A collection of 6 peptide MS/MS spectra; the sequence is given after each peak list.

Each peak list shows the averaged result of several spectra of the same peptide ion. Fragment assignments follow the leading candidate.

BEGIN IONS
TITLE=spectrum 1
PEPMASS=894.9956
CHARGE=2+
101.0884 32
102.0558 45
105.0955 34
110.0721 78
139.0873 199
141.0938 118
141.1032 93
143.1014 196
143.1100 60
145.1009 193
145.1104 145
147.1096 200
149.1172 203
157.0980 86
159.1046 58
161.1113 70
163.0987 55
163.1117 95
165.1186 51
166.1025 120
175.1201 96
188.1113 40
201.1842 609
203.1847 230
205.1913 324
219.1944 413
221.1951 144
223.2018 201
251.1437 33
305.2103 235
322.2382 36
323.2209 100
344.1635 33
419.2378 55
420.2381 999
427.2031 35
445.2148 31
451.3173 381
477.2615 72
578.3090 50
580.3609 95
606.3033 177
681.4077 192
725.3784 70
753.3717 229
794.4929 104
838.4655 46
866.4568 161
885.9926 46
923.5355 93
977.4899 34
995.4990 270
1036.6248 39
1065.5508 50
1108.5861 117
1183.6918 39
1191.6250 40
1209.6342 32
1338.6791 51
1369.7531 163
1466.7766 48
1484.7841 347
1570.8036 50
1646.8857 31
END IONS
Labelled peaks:
m/z 102.0558: imm. E
m/z 305.2103: tag ion
m/z 420.2381: b1
m/z 451.3173: y1
m/z 477.2615: b2
m/z 578.3090: a3
m/z 580.3609: y2
m/z 606.3033: b3
m/z 681.4077: y3
m/z 725.3784: a4
m/z 753.3717: b4
m/z 794.4929: y4
m/z 838.4655: a5
m/z 866.4568: b5
m/z 885.9926: prec-H2O++
m/z 923.5355: y5
m/z 977.4899: b6-H2O
m/z 995.4990: b6
m/z 1036.6248: y6
m/z 1108.5861: b7
m/z 1183.6918: y7
m/z 1191.6250: b8-H2O
m/z 1209.6342: b8
m/z 1338.6791: b9
m/z 1369.7531: y9
Best hit: [iTRAQ8plex]-N[Deamidated]GEFIEITEK[iTRAQ8plex] [0.99]

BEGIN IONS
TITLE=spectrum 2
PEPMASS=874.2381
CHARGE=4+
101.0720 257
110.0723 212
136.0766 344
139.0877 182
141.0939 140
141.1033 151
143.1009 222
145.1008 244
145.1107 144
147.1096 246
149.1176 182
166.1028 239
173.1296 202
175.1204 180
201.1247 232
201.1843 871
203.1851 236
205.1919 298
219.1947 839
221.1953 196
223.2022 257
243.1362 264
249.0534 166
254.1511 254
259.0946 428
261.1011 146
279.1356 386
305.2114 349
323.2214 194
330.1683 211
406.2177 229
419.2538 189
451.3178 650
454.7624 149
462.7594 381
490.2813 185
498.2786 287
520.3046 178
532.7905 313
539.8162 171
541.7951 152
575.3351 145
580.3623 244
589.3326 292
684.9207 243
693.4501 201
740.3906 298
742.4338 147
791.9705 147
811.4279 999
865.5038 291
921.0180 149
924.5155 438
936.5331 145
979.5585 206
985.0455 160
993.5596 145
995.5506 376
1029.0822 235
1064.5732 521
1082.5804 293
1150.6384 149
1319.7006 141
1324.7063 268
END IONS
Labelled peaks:
m/z 101.0720: imm. Q
m/z 136.0766: imm. Y
m/z 305.2114: tag ion
m/z 330.1683: int. SLE
m/z 419.2538: b1
m/z 451.3178: y1
m/z 520.3046: b2
m/z 580.3623: y2
m/z 684.9207: y6++
m/z 693.4501: y3
m/z 740.3906: b4
m/z 742.4338: y7++
m/z 791.9705: y8++
m/z 811.4279: b5
m/z 865.5038: y9++
m/z 921.0180: y10-NH3++
m/z 924.5155: b6
m/z 936.5331: y5
m/z 985.0455: y11-NH3++
m/z 993.5596: y11++
m/z 995.5506: b7
m/z 1029.0822: y12++
m/z 1064.5732: b8-H2O
m/z 1082.5804: b8
m/z 1324.7063: b10
Best hit: [iTRAQ8plex]-NTYGALASLELAQQFVDK[iTRAQ8plex]NELEK[iTRAQ8plex] [0.99]

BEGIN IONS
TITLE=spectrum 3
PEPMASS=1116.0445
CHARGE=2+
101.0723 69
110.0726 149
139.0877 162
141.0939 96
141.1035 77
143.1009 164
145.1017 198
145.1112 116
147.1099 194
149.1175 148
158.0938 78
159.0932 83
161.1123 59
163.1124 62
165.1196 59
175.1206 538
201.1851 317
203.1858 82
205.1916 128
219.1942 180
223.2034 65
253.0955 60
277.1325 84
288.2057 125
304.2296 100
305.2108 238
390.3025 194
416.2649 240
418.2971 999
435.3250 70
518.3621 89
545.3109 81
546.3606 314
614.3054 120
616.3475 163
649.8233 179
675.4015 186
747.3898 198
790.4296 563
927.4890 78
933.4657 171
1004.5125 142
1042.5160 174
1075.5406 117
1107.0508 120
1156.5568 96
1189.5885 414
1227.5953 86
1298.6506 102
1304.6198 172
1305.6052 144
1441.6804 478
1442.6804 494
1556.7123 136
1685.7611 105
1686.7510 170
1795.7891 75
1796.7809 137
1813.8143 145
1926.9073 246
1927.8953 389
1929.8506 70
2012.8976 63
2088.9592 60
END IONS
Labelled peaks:
m/z 101.0723: imm. Q
m/z 110.0726: imm. H
m/z 158.0938: y1-NH3
m/z 159.0932: imm. W
m/z 175.1206: y1
m/z 253.0955: int. DH
m/z 288.2057: y2
m/z 305.2108: tag ion
m/z 390.3025: a1
m/z 416.2649: y3
m/z 418.2971: b1
m/z 518.3621: a2
m/z 545.3109: y4
m/z 546.3606: b2
m/z 614.3054: b8++
m/z 616.3475: y5
m/z 649.8233: b9++
m/z 675.4015: b3
m/z 747.3898: y6
m/z 790.4296: b4
m/z 927.4890: b5
m/z 933.4657: y7
m/z 1004.5125: y8
m/z 1042.5160: b6
m/z 1075.5406: y9
m/z 1107.0508: prec-H2O++
m/z 1156.5568: b7
m/z 1189.5885: y10
m/z 1227.5953: b8
m/z 1298.6506: b9
m/z 1304.6198: y11
m/z 1305.6052: y11 isotope
m/z 1441.6804: y12
m/z 1442.6804: y12 isotope
m/z 1556.7123: y13
m/z 1685.7611: y14
m/z 1686.7510: y14 isotope
m/z 1795.7891: y15-H2O
m/z 1796.7809: y15-NH3
m/z 1813.8143: y15
m/z 1926.9073: b14-NH3
m/z 1927.8953: b14-NH3 isotope
Best hit: [iTRAQ8plex]-LQEDHDNAAWMAEQLR [0.99]

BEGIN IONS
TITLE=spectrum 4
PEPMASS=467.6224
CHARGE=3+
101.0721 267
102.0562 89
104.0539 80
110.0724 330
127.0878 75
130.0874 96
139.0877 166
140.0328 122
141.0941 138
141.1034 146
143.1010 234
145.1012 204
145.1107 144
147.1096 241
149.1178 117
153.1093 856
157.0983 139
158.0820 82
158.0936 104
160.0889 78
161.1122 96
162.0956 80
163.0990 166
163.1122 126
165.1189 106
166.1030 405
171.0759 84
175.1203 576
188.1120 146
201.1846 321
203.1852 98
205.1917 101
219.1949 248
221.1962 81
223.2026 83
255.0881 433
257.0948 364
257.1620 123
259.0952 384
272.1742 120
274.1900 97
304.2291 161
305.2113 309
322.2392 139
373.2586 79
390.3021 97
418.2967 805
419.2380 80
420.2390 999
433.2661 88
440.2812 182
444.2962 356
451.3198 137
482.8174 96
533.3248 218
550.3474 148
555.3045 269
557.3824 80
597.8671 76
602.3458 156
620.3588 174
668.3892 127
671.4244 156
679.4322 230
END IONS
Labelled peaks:
m/z 101.0721: imm. Q
m/z 158.0936: y1-NH3
m/z 175.1203: y1
m/z 257.1620: y2-NH3
m/z 274.1900: y2
m/z 305.2113: tag ion
m/z 373.2586: y3
m/z 390.3021: a1
m/z 418.2967: b1
m/z 444.2962: y4
m/z 557.3824: y5
m/z 671.4244: y6
Best hit: [iTRAQ8plex]-LPSQNIAVVR [0.99]

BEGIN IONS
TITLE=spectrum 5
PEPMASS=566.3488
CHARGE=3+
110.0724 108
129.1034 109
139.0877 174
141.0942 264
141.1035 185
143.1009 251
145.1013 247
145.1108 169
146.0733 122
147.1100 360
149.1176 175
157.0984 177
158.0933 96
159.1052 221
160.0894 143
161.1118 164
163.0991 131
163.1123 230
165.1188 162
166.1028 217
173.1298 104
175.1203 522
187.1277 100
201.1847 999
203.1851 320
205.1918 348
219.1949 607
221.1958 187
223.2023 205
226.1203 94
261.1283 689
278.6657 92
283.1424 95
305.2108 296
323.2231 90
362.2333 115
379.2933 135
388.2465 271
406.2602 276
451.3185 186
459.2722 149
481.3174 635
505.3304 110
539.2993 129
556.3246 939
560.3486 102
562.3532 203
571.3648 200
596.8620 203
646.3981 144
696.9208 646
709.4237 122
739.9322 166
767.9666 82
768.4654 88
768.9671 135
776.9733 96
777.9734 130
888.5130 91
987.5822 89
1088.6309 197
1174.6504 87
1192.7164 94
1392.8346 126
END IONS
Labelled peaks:
m/z 158.0933: y1-NH3
m/z 175.1203: y1
m/z 226.1203: int. PAG
m/z 278.6657: y6++
m/z 283.1424: int. PAGG
m/z 305.2108: tag ion
m/z 406.2602: b1
m/z 459.2722: y5
m/z 505.3304: b2
m/z 539.2993: y6-NH3
m/z 556.3246: y6
m/z 560.3486: prec-H2O+++
m/z 562.3532: b3
m/z 571.3648: b5++
m/z 596.8620: y9++
m/z 646.3981: y10++
m/z 709.4237: b4
m/z 1192.7164: y9
Best hit: [iTRAQ8plex]-TVGFK[iTRAQ8plex]PAGGVR [0.99]

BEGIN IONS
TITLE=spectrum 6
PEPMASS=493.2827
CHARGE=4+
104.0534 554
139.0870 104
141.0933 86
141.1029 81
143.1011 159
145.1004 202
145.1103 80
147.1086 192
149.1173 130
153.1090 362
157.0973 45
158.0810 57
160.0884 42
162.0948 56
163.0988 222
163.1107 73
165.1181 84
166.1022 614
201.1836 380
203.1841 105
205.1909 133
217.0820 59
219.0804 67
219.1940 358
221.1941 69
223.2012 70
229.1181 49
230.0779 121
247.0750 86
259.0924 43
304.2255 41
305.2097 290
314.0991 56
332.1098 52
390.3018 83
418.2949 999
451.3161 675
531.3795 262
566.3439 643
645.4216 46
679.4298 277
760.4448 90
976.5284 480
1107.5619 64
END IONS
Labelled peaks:
m/z 104.0534: imm. M
m/z 217.0820: int. DT
m/z 219.0804: int. DM-CO
m/z 229.1181: int. ID
m/z 230.0779: int. ND
m/z 247.0750: int. DM
m/z 305.2097: tag ion
m/z 314.0991: int. DTD-H2O
m/z 332.1098: int. DTD
m/z 390.3018: a1
m/z 418.2949: b1
m/z 451.3161: y1
m/z 531.3795: b2
m/z 566.3439: y2
m/z 645.4216: b3
m/z 679.4298: y3
m/z 760.4448: b4
m/z 976.5284: b6
m/z 1107.5619: b7
Best hit: [iTRAQ8plex]-LLNDTDMAIIDK[iTRAQ8plex] [0.99]

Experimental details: In terms of species, the sample is from Escherichia coli. The technique used to fragment the peptides was HCD.